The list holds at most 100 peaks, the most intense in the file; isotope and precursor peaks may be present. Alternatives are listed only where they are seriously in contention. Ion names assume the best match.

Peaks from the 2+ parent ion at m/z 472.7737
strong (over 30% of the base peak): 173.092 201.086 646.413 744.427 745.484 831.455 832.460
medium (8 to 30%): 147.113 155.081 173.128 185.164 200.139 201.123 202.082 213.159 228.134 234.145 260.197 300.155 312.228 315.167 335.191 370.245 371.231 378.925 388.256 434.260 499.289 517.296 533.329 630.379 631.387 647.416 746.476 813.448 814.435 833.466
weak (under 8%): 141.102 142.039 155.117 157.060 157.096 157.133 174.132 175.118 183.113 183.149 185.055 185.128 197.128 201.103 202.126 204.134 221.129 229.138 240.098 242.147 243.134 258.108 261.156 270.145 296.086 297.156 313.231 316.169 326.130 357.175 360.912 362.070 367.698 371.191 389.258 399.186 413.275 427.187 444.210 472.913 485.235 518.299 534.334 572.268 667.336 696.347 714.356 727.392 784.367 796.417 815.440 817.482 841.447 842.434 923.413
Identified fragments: 147.113 [y1 +K], 260.197 [y2 +L], 388.256 [y3 +Q], 517.296 [y4 +E], 630.379 [y5 +L], 744.427 [y6 +N], 831.455 [y7 +S], 201.123 [b2 +IS], 315.167 [b3 +N], 370.245 [y3-18], 371.231 [y3-17], 499.289 [y4-18], 727.392 [y6-17], 813.448 [y7-18], 814.435 [y7-17], 183.113 [b2-18], 297.156 [b3-18], 667.336 [b6-18], 173.128 [a2], 200.139 [int. NL-28], 202.082 [int. SN], 228.134 [int. NL], 240.098 [int. EQ-18], 242.147 [int. QL], 243.134 [int. LE], 258.108 [int. EQ], 357.175 [int. NLE], 371.191 [int. LEQ], 444.210 [int. SNLE], 485.235 [int. NLEQ], 174.132 [a2+i], 202.126 [b2+i], 229.138 [int. NL+i], 316.169 [b3+i], 389.258 [y3+i], 518.299 [y4+i], 631.387 [y5+i], 815.440 [y7-17+i], 832.460 [y7+i], 833.466 [y7+2i]
Rank 1: ISNLEQLK
ID confidence: high, 99%
Also possible: none close
Mods: none
Monoisotopic mass: 943.5338 Da
Matched intensity: 54%
Backbone bonds with an ion: 7 of 7
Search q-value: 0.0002
Source protein: Solute-binding protein family 3/N-terminal domain-containing protein (Bd1343, Q6MNB6)
Protein positions: 106-113
Protein's organism: Bdellovibrio bacteriovorus
Precursor neutral mass: 943.533 Da
Probably co-isolated: AEVLVVTSK, charge 2, m/z 473.28; its peaks: 201.086 [b2], 234.145 [y2], 300.155 [b3], 335.191 [y3], 434.260 [y4], 533.329 [y5], 646.413 [y6], 745.484 [y7]

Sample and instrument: Sample conditions: organism: Bdellovibrio bacteriovorus; material: cells; extract: whole cell extract; method: Q Exactive, HCD, 120 min gradient. Proteolytic enzyme: trypsin. Which fragmentation method? HCD.